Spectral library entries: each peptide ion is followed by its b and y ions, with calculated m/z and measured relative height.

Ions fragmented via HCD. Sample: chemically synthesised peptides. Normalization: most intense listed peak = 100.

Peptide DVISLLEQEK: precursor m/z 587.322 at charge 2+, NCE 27
[846.457, 100] "y7"
[215.103, 64] "b2"
[959.541, 47] "y8"
[646.341, 40] "y5"
[759.425, 39] "y6"
[147.113, 31] "y1"
[480.274, 25] "y8^2+"
[533.257, 24] "y4"
[328.187, 18] "b3"
[415.219, 12] "b4"
[641.387, 11] "b6"
[528.303, 7] "b5"

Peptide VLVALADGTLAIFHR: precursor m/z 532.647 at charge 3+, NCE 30
[213.160, 100] "b2"
[643.367, 84] "y5"
[459.246, 46] "y3"
[1029.548, 46] "y9"
[607.338, 44] "y11^2+"
[642.857, 44] "y12^2+"
[1100.585, 43] "y10"
[692.391, 37] "y13^2+"
[914.521, 35] "y8"
[572.330, 31] "y4"
[756.452, 30] "y6"
[550.796, 29] "y10^2+"
[515.277, 18] "y9^2+"
[312.178, 17] "y2"
[312.228, 15] "b3"
[175.119, 15] "y1"
[857.499, 11] "y7"
[457.764, 10] "y8^2+"
[1213.669, 8] "y11"
[383.265, 6] "b4"
[748.933, 4] "y14^2+"
[496.349, 2] "b5"
[378.729, 2] "y6^2+"

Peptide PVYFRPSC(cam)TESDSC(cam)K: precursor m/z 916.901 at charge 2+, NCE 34
[1439.626, 100] "b12"
[147.113, 70] "y1"
[394.175, 59] "y3"
[197.128, 55] "b2"
[307.143, 49] "y2"
[663.361, 40] "b5"
[1237.567, 34] "b10"
[360.192, 32] "b3"
[1526.658, 28] "b13"
[619.287, 23] "b10^2+"

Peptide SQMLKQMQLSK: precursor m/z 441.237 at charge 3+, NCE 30
[216.098, 100] "b2"
[431.744, 78] "y7^2+"
[553.807, 75] "y9^2+"
[734.387, 61] "y6"
[862.482, 51] "y7"
[234.145, 46] "y2"
[606.328, 44] "y5"
[488.286, 43] "y8^2+"
[147.113, 38] "y1"
[347.229, 29] "y3"
[475.287, 23] "y4"
[716.376, 20] "b6"
[975.566, 12] "y8"
[347.138, 11] "b3"
[460.222, 7] "b4"
[358.692, 2] "b6^2+"
[847.416, 2] "b7"
[588.299, 2] "b10^2+"

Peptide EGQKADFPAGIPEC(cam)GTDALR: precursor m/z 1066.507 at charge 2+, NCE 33
[1018.462, 100] "y9"
[1356.658, 86] "y13"
[359.240, 26] "y3"
[776.357, 22] "b7"
[1503.726, 19] "y14"
[629.289, 17] "b6"
[1188.568, 15] "y11"
[792.367, 15] "y7"
[1114.553, 13] "b11"
[514.262, 12] "b5"
[1259.605, 12] "y12"
[909.446, 12] "y17^2+"
[175.119, 11] "y1"
[315.130, 6] "b3"
[1618.753, 6] "y15"
[443.225, 5] "b4"
[630.306, 5] "y12^2+"
[1131.546, 5] "y10"